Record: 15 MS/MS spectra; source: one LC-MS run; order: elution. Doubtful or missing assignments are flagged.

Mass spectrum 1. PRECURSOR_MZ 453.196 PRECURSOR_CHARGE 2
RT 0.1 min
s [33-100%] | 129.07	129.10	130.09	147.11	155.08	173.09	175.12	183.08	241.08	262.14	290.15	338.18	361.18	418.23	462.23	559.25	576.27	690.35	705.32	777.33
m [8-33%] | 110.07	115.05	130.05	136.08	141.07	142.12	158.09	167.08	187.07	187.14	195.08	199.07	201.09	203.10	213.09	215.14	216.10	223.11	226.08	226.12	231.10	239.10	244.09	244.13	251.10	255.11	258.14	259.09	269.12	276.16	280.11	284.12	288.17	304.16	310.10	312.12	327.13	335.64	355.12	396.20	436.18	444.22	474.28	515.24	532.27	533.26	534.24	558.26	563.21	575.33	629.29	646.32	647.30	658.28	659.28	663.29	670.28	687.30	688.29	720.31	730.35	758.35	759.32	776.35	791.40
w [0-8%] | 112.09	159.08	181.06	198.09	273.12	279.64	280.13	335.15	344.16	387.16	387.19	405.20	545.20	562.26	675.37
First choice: GAGGEEEEK
Posterior probability: 0.90
Modified residues: none
Monoisotopic mass: 904.3774 Da
Precursor neutral mass: 904.377 Da
Fragment assignments:
129.10  y1-H2O+
777.33  y7+
147.11  y1+
129.07  b2+
130.09  y1-NH3+
720.31  y6+
276.16  y2+
534.24  y4+
663.29  y5+
158.09  a3+
258.14  y2-H2O+
387.19  y3-H2O+
405.20  y3+

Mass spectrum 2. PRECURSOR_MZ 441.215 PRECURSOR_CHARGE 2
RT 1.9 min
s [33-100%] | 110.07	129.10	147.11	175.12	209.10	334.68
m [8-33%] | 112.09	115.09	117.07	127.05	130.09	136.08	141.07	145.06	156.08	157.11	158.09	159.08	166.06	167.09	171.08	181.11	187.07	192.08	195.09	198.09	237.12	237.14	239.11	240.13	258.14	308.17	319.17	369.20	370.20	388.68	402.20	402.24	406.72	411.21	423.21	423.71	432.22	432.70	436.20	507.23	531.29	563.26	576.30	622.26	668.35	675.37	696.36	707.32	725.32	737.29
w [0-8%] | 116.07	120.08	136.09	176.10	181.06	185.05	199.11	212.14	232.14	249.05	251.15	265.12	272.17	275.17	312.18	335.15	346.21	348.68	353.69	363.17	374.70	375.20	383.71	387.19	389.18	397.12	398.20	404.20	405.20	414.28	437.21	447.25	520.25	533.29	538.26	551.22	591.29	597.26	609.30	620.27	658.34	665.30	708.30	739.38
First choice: RQYDGSR
Posterior probability: 0.60
Close rivals: none of these - 0.40
Precursor neutral mass: 880.415 Da
Fragment assignments:
175.12  y1+
136.08  imm Y
432.70  prec-NH3++
319.17  y3+
112.09  imm R-NH3
563.26  b4+
158.09  y1-NH3+
157.11  y1-H2O+
725.32  y6+
707.32  b6+
708.30  y6-NH3+
597.26  y5+
620.27  b5+

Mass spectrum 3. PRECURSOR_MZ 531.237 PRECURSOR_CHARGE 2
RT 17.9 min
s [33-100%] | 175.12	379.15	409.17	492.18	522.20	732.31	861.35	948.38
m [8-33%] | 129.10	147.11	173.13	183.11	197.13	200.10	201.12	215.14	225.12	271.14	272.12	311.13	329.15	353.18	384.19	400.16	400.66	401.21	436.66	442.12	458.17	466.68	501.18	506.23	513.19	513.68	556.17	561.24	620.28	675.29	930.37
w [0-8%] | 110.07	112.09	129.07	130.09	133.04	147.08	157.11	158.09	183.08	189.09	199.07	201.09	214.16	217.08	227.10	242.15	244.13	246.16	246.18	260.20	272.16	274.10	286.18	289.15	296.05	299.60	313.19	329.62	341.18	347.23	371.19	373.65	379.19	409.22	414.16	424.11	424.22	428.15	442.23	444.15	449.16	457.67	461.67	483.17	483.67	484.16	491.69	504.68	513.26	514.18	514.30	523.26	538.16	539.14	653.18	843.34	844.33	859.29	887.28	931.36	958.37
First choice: ISEGNC[Carbamidomethyl]PER
Posterior probability: 0.99
Modified residues: carbamidomethylation on C6
Monoisotopic mass: 1060.4608 Da
Precursor neutral mass: 1060.459 Da
Fragment assignments:
948.38  y8+
732.31  y6+
861.35  y7+
175.12  y1+
329.15  y5-H2O++
173.13  a2+
401.21  y3+
201.12  b2+
561.24  y4+
675.29  y5+
384.19  y3-NH3+
272.12  y4-H2O++
930.37  y8-H2O+
183.11  b2-H2O+
112.09  imm R-NH3
843.34  y7-H2O+
931.36  y8-NH3+
158.09  y1-NH3+
274.10  int. SEG
157.11  y1-H2O+
133.04  imm C(cam)

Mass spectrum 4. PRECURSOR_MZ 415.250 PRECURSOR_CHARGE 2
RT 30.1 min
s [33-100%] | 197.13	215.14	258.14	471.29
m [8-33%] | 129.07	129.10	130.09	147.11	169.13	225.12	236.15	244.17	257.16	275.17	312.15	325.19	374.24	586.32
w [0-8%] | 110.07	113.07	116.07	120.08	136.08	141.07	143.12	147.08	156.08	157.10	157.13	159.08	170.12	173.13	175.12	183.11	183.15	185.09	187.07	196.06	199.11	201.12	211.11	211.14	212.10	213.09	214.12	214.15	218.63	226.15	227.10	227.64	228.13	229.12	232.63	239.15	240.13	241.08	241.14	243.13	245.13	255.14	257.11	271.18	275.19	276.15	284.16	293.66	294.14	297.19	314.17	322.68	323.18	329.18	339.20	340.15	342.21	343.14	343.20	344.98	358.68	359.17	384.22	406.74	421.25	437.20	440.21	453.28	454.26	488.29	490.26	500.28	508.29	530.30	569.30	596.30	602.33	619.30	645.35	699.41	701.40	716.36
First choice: KVNPFPK
Posterior probability: 0.65
Close rivals: none of these - 0.35
Precursor neutral mass: 828.485 Da
Fragment assignments:
129.10  y1-H2O+
147.11  y1+
325.19  b3-NH3+
130.09  y1-NH3+
244.17  y2+
120.08  imm F
701.40  y6+
602.33  y5+
226.15  y2-H2O+
488.29  y4+
342.21  b3+
421.25  b4-H2O+
211.14  b2-NH3+
406.74  prec-NH3++

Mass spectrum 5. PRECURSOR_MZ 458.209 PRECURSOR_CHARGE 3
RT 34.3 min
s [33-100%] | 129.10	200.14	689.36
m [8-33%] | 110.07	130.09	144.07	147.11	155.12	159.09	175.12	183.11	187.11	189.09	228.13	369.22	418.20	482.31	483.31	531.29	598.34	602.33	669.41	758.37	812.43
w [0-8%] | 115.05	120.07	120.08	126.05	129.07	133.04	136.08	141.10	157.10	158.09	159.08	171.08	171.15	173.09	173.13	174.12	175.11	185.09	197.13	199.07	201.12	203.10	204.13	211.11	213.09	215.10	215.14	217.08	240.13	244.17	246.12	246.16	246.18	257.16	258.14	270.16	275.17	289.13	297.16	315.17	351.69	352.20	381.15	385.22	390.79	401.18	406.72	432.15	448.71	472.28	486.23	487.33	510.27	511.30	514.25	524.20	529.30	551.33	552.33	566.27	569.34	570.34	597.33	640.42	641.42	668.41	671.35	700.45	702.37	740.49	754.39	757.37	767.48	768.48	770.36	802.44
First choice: DTESWDQHVQK
Posterior probability: 0.90
Modified residues: none
Monoisotopic mass: 1371.6055 Da
From protein: Sodium/potassium-transporting ATPase subunit beta-2 (ATP1B2, Q28030)
Precursor neutral mass: 1371.605 Da
Fragment assignments:
129.10  y1-H2O+
147.11  y1+
130.09  y1-NH3+
189.09  a2+
159.09  imm W
110.07  imm H
199.07  b2-H2O+
754.39  y6+
514.25  y8++
258.14  y2-NH3+
217.08  b2+
511.30  y4+
257.16  y2-H2O+
275.17  y2+

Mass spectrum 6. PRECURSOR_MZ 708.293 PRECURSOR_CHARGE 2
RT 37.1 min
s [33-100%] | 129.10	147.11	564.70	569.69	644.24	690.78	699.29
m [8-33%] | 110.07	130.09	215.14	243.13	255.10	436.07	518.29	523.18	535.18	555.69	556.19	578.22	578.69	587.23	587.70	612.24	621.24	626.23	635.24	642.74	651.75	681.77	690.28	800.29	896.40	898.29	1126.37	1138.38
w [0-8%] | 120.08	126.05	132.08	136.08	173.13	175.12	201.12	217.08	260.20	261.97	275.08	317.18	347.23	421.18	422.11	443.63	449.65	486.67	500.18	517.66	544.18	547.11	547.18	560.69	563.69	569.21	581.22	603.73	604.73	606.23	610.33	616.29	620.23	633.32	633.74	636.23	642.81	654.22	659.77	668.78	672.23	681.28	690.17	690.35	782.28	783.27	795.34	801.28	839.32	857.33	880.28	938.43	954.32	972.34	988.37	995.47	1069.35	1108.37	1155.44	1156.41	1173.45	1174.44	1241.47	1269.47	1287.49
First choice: LEGQMGEDGNSIK, carrying a calcium ion in place of two protons (+37.947 Da) at an undetermined site
Posterior probability: 0.90
Precursor neutral mass: 1414.571 Da
Fragment assignments:
699.29  prec-H2O++
129.10  y1-H2O+
147.11  y1+
587.23  y11++
578.22  y11-H2O++
130.09  y1-NH3+
518.29  y5+
215.14  a2+
243.13  b2+
898.29  b8+
651.75  y12++
1138.38  b11-H2O+
1173.45  y11+
783.27  b7+
633.32  y6+
1269.47  b12+
857.33  y8+
260.20  y2+
616.29  y6-NH3+
1155.44  y11-H2O+
1069.35  b10+
1241.47  a12+
839.32  y8-H2O+
347.23  y3+
988.37  y9+
880.28  b8-H2O+

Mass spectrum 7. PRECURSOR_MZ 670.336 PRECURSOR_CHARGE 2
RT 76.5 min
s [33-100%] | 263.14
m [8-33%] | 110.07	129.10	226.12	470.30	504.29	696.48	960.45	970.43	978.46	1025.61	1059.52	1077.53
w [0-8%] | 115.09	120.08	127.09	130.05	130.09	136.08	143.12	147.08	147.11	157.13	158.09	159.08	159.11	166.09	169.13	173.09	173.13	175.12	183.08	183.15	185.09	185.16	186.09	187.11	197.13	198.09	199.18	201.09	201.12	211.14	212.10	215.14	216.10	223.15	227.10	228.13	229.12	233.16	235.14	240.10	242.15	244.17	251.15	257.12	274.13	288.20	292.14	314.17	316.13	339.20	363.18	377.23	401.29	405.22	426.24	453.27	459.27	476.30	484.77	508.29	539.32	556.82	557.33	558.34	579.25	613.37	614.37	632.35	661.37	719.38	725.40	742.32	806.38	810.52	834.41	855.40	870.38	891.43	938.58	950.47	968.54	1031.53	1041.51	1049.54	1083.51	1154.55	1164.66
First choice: GPHLVQSDGSVPF
Posterior probability: 0.99
Modified residues: none
Monoisotopic mass: 1338.6568 Da
From protein: Lectin, mannose binding 1 (LMAN1, F1ME46)
Precursor neutral mass: 1338.657 Da
Fragment assignments:
263.14  y2+
1077.53  b11+
978.46  b10+
1059.52  b11-H2O+
960.45  b10-H2O+
504.29  b5+
110.07  imm H
120.08  imm F
405.22  b4+
292.14  b3+
632.35  b6+
476.30  a5+
1049.54  a11+
891.43  b9+
377.23  a4+
834.41  b8+
169.13  int. VP-CO
159.11  int. SV-CO
251.15  int. HL
228.13  int. VQ
197.13  int. VP
187.11  int. SV
719.38  b7+
950.47  a10+
274.13  b3-H2O+
127.09  a2+
166.09  y1+
198.09  int. QS-H2O
216.10  int. QS
223.15  int. HL-CO

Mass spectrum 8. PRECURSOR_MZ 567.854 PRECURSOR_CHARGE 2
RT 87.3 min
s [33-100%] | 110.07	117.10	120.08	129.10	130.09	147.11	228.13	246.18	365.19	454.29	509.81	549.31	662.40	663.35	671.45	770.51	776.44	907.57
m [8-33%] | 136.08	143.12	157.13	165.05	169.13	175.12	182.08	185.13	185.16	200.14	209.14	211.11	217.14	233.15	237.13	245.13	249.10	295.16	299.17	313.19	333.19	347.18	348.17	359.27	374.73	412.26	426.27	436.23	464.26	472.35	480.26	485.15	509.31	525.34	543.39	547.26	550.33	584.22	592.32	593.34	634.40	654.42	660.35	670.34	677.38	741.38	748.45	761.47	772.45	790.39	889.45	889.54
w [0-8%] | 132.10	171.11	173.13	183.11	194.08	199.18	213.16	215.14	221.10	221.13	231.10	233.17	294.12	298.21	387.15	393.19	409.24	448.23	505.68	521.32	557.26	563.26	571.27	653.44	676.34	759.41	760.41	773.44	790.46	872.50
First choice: VQHVQALLVK
Posterior probability: 0.99
Modified residues: none
Monoisotopic mass: 1133.6921 Da
From protein: Retinal-specific phospholipid-transporting ATPase ABCA4 (ABCA4, F1MWM0)
Precursor neutral mass: 1133.693 Da
Fragment assignments:
454.29  y8++
147.11  y1+
110.07  imm H
907.57  y8+
365.19  b3+
770.51  y7+
776.44  b7+
129.10  y1-H2O+
130.09  y1-NH3+
671.45  y6+
246.18  y2+
228.13  b2+
663.35  b6+
509.81  y9-NH3++
237.13  int. HV
211.11  b2-NH3+
464.26  b4+
436.23  int. HVQA
209.14  int. HV-CO
347.18  b3-H2O+
543.39  y5+
359.27  y3+
412.26  int. VQAL
157.13  int. AL-CO
654.42  y6-NH3+
299.17  int. VQA
185.16  int. LV-CO
592.32  b5+
185.13  int. AL
426.27  int. QALL
748.45  a7+
313.19  int. QAL
348.17  b3-NH3+
472.35  y4+
200.14  a2+
298.21  int. ALL
759.41  b7-NH3+
213.16  int. LV
872.50  b8-NH3+

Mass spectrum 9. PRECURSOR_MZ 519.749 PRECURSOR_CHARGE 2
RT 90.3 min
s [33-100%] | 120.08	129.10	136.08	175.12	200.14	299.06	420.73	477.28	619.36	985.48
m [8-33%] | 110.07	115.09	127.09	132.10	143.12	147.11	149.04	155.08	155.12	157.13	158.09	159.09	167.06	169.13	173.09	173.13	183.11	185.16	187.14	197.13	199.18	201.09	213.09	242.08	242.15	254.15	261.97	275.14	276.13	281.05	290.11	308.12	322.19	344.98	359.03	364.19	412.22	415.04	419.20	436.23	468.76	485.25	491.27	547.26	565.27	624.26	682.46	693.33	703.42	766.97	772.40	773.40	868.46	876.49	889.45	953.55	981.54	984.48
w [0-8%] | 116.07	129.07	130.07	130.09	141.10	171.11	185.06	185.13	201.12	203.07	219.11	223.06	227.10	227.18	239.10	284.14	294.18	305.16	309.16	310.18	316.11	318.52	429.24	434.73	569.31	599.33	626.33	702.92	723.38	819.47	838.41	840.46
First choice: AEDPGPGPWL
Posterior probability: 0.80
Close rivals: none of these - 0.20
Precursor neutral mass: 1037.483 Da
Fragment assignments:
173.09  a2+
201.09  b2+
159.09  imm W
132.10  y1+
624.26  b7+
626.33  y6+
316.11  b3+
838.41  y8+
723.38  y7+
569.31  y5+

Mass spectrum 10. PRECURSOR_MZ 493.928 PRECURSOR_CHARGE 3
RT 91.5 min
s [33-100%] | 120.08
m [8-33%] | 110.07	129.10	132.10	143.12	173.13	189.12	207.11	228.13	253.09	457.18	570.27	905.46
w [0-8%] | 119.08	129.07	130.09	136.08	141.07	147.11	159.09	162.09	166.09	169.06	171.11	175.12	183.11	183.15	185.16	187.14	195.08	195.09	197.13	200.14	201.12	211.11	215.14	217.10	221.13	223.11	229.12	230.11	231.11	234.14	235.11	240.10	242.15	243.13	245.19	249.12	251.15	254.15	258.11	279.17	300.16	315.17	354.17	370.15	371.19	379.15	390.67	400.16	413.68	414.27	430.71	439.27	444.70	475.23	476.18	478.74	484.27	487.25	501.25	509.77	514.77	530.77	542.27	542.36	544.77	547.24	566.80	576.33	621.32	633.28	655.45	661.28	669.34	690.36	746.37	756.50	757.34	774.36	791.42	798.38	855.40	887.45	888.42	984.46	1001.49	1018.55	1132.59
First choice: FSLNLNTNHGHIL
Posterior probability: 0.99
Modified residues: none
Monoisotopic mass: 1478.7630 Da
From protein: Glucose-6-phosphate isomerase (GPI, Q3ZBD7)
Precursor neutral mass: 1478.762 Da
Fragment assignments:
120.08  imm F
132.10  y1+
207.11  a2+
110.07  imm H
905.46  y8+
235.11  b2+
315.17  int. SLN
791.42  y7+
1132.59  y10+
439.27  y4+
245.19  y2+
1018.55  y9+
566.80  y10++
887.45  y8-H2O+
576.33  y5+
690.36  y6+
509.77  y9++
217.10  b2-H2O+

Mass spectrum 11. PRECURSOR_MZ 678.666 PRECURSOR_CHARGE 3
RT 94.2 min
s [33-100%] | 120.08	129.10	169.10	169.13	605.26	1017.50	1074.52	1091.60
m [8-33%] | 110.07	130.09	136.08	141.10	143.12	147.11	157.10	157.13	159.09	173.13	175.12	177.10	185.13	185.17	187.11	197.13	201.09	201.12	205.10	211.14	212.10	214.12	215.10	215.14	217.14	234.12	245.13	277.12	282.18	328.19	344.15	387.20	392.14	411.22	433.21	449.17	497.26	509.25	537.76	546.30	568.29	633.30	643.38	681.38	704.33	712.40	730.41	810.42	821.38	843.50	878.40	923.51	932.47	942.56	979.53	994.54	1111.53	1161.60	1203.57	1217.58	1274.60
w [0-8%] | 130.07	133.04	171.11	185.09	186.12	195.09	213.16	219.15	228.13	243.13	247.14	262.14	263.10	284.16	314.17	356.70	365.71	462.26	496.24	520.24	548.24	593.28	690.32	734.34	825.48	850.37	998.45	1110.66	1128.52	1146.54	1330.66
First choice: [Carbamidomethyl]-VGFEDVIAEPVSTHSFDK
Posterior probability: 0.70
Close rivals: none of these - 0.30
Precursor neutral mass: 2032.976 Da
Fragment assignments:
129.10  a1+
120.08  imm F
1017.50  prec++
605.26  b5+
214.12  b2+
704.33  b6+
110.07  imm H
147.11  y1+
821.38  y7+
509.25  y9++
1217.58  y11+
411.22  int. IAEP
344.15  int. EDV
130.09  y1-NH3+
392.14  int. FED
633.30  y5+
328.19  int. DVI
449.17  int. GFED
157.10  b1+
1146.54  y10+
314.17  int. IAE
186.12  a2+
496.24  y4+
734.34  y6+
284.16  int. PVS
262.14  y2+
1330.66  y12+

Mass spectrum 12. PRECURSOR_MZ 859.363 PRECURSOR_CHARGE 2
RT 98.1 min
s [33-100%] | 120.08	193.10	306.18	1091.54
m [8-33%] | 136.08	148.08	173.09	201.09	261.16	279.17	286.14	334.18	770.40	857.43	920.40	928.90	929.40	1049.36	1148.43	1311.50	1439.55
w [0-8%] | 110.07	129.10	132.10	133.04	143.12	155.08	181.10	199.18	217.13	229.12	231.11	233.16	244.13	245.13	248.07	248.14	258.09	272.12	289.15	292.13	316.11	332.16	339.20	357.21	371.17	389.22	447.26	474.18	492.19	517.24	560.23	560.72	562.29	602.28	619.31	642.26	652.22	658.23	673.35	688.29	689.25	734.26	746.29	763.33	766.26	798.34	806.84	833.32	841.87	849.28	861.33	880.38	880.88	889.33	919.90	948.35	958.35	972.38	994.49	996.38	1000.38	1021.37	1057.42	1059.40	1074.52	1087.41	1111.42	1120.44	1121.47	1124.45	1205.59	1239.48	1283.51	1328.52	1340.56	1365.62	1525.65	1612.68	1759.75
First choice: AEDSGEYHC[Carbamidomethyl]VYQFL
Posterior probability: 0.95
Modified residues: carbamidomethylation on C9
Monoisotopic mass: 1716.7090 Da
From protein: Neuroplastin (NPTN, A0A3Q1LL79)
Precursor neutral mass: 1716.711 Da
Fragment assignments:
120.08  imm F
136.08  imm Y
1148.43  b10+
1311.50  b11+
279.17  y2+
1049.36  b9+
173.09  a2+
201.09  b2+
261.16  y2-H2O+
1439.55  b12+
132.10  y1+
889.33  b8+
110.07  imm H
389.22  y3-H2O+
1021.37  a9+
1120.44  a10+
316.11  b3+
1283.51  a11+
861.33  a8+
734.26  b7-H2O+
560.23  int. YHC[Carbamidomethyl]V
133.04  imm C(cam)

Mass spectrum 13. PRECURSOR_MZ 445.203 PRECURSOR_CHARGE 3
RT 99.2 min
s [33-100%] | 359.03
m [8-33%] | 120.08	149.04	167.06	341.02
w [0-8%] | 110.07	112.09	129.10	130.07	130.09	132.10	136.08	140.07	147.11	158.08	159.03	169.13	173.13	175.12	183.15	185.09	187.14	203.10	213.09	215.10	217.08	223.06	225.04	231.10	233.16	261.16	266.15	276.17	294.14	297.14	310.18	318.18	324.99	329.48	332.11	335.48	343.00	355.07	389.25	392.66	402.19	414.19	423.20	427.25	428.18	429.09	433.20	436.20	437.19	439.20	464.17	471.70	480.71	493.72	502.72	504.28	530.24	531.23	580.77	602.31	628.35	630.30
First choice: ETVDSFLDLTR, carrying a calcium ion in place of two protons (+37.947 Da) at an undetermined site
Posterior probability: 0.40
Close rivals: none of these - 0.60
Precursor neutral mass: 1332.587 Da
Fragment assignments:
120.08  imm F
389.25  y3+
439.20  prec-H2O+++
175.12  y1+
502.72  y8++
335.48  y8+++
276.17  y2+
213.09  b2-H2O+
504.28  y4+
203.10  a2+
402.19  y10+++
493.72  y8-H2O++
231.10  b2+
112.09  imm R-NH3

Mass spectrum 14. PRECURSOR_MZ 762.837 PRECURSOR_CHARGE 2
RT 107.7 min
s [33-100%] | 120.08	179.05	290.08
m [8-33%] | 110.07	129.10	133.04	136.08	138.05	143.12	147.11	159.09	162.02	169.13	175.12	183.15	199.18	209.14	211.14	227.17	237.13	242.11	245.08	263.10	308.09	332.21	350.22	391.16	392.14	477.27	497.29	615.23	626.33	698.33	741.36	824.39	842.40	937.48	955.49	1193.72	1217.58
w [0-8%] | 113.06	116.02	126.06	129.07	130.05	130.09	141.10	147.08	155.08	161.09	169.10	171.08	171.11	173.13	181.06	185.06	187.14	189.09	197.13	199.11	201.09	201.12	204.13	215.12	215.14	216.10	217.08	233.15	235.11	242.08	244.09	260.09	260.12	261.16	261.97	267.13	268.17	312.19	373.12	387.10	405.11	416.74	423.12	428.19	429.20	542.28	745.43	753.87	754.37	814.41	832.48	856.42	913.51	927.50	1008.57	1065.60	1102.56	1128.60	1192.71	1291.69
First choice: HVLFEDTLFDEC[Carbamidomethyl]
Posterior probability: 0.99
Modified residues: carbamidomethylation on C12
Monoisotopic mass: 1523.6602 Da
From protein: Synaptic vesicle glycoprotein 2B (SV2B, A0A3Q1MJD3)
Precursor neutral mass: 1523.659 Da
Fragment assignments:
179.05  y1+
120.08  imm F
290.08  y2-H2O+
842.40  b7+
237.13  b2+
110.07  imm H
824.39  b7-H2O+
955.49  b8+
133.04  imm C(cam)
741.36  b6+
209.14  a2+
350.22  b3+
263.10  int. FD
332.21  b3-H2O+
937.48  b8-H2O+
626.33  b5+
1217.58  b10+
245.08  int. ED
308.09  y2+
392.14  int. FED
497.29  b4+
927.50  a8+
423.12  y3+
189.09  int. DT-CO
215.14  int. TL
1102.56  b9+
197.13  int. TL-H2O
405.11  y3-H2O+
187.14  int. TL-CO
217.08  int. DT
261.16  int. LF
814.41  a7+
235.11  int. FD-CO

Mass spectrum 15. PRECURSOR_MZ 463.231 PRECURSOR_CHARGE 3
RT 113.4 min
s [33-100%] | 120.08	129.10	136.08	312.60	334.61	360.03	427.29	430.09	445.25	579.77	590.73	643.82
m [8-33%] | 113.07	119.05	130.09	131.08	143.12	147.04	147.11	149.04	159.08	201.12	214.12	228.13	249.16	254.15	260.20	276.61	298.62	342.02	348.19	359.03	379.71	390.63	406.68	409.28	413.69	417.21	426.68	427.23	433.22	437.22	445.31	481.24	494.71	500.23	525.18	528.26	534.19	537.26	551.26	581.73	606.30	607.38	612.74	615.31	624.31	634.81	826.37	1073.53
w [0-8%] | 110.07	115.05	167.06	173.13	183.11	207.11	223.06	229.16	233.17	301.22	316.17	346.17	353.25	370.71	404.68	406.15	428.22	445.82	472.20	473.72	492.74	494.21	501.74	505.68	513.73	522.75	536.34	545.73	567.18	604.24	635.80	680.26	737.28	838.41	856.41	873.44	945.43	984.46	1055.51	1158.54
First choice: TGGVAEDIAYILK and a calcium ion in place of two protons (+37.947 Da), position not fixed by the fragments
Posterior probability: 0.90
From protein: Retinol-binding protein 3 (RBP3, P12661)
Precursor neutral mass: 1386.671 Da
Fragment assignments:
136.08  imm Y
643.82  y12++
129.10  y1-H2O+
615.31  y11++
147.11  y1+
634.81  y12-H2O++
130.09  y1-NH3+
537.26  y9++
260.20  y2+
159.08  b2+
606.30  y11-H2O++
131.08  a2+
528.26  y9-H2O++
607.38  y5+
348.19  int. IAY
437.22  y7++
1073.53  y9+
214.12  int. GGV
228.13  int. GVA
492.74  y8-H2O++
1055.51  y9-H2O+
856.41  y7-NH3+
873.44  y7+
536.34  y4+
428.22  y7-H2O++

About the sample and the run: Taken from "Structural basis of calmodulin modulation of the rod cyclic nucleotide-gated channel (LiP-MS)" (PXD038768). The biological source of the sample is Bos taurus. Experimental condition: material: rod outer segment membranes. The protein sample was treated with trypsin for digestion. Instrument used: Orbitrap Exploris 480. Fragmentation used: HCD.